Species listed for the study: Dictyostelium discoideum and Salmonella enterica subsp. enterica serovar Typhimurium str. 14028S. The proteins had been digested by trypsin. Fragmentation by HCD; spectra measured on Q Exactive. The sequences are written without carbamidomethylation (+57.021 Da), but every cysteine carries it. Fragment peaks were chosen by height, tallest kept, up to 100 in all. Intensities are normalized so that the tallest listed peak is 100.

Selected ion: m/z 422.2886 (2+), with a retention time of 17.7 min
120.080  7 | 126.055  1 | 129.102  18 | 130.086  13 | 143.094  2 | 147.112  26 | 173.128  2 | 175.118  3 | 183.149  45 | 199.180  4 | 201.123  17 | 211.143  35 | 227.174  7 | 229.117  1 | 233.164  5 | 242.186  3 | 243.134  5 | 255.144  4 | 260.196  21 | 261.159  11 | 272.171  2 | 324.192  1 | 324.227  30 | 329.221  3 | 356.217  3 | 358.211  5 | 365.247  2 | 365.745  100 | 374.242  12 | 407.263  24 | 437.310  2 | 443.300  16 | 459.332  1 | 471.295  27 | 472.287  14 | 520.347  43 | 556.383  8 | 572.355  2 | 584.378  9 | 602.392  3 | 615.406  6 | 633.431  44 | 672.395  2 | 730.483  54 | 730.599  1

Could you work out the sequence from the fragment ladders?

For the precursor at m/z 422.2886 in charge state 2+, the neutral mass is 842.563 Da.

y series, C-terminal end first, starting from the mass of water plus a proton (19.018):
y1 147.112: +128.094 = K
y2 260.196: +113.084 = L/I
y3 407.263: +147.067 = F
y4 520.347: +113.084 = L/I
y5 633.431: +113.084 = L/I
y6 730.483: +97.052 = P
From the final y ion to the whole peptide (MH+): 113.09 = L/I

b ladder (N-terminus first), start = proton (1.007):
b2 211.143: +210.136 = tentatively L/I + P, order unknown
b3 324.227: +113.084 = L/I
b4 437.310: +113.083 = L/I
b5 584.378: +147.068 = F
MH+ minus water minus the last b ion: 241.18 = tentatively K + L/I, order unknown

Spectrum assigned to IPLLFLK (calc. 842.563 Da). These steps cannot tell L from I.

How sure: very high, 99%
Peaks accounted for: Imm-F 120.080, y1-H2O 129.102, y1-NH3 130.086, y1 147.112, a2 183.149, internal LL-CO 199.180, b2 211.143, internal LL 227.174, internal LF-CO 233.164, y2-H2O 242.186, y2 260.196, internal LF 261.159, b3 324.227, y6++ 365.745, internal LLF 374.242, y3 407.263, b4 437.310, internal PLLF 471.295, y4 520.347, a5 556.383, b5 584.378, y5 633.431, y6 730.483